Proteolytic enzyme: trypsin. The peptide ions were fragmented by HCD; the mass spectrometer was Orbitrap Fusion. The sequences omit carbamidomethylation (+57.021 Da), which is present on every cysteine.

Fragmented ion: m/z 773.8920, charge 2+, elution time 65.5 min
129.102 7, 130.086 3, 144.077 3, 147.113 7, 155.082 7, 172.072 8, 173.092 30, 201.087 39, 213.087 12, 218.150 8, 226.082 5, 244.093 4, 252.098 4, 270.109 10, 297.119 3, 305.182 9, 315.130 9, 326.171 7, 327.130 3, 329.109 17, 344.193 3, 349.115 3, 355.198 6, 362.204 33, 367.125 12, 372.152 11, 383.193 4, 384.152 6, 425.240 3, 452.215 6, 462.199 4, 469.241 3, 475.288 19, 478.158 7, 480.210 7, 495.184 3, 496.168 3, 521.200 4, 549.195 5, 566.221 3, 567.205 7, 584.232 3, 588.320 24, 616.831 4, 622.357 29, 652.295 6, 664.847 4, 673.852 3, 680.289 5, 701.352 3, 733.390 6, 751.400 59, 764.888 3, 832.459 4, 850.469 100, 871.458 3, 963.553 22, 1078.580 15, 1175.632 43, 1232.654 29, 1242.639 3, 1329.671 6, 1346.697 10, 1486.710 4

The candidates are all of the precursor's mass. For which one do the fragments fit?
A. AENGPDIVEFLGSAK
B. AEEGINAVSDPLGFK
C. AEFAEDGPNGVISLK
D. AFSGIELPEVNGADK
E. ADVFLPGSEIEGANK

A. Series b and y, matched ions: 20 for A, 4 for B, 4 for C, 2 for D and 1 for E.

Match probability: 0.99
Fragment annotation: 129.102 is y1-H2O; 130.086 is y1-NH3; 144.077 is int NG-CO; 147.113 is y1; 155.082 is int GP; 172.072 is int NG; 173.092 is a2; 201.087 is b2; 213.087 is int PD; 218.150 is y2; 226.082 is int EN-H2O; 244.093 is int EN; 270.109 is int GPD; 297.119 is b3-H2O; 305.182 is y3; 315.130 is b3; 326.171 is int PDI; 344.193 is y4-H2O; 362.204 is y4; 372.152 is b4; 383.193 is int GPDI; 384.152 is int NGPD; 425.240 is int PDIV; 475.288 is y5; 566.221 is b6-H2O; 567.205 is b6-NH3; 584.232 is b6; 588.320 is y11++; 616.831 is y12++; 622.357 is y6; 664.847 is y13-H2O++; 673.852 is y13++; 680.289 is b7-NH3; 701.352 is int PDIVEF; 733.390 is y7-H2O; 751.400 is y7; 764.888 is prec-H2O++; 832.459 is y8-H2O; 850.469 is y8; 963.553 is y9; 1078.580 is y10; 1175.632 is y11; 1232.654 is y12; 1329.671 is y13-NH3; 1346.697 is y13